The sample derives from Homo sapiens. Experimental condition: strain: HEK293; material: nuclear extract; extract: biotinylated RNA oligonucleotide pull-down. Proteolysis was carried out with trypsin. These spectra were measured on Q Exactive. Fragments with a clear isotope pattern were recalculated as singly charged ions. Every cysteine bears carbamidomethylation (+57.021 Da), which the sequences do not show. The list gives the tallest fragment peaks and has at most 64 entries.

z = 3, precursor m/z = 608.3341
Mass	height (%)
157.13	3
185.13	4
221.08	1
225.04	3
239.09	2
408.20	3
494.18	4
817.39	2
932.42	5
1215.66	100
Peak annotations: 1215.66 (y10), 408.20 (b3 +MYL)
What it could be:
* MYLSLWVTINTVNLR (0.60)
* something else (0.40)
Neutral mass: 1821.980 Da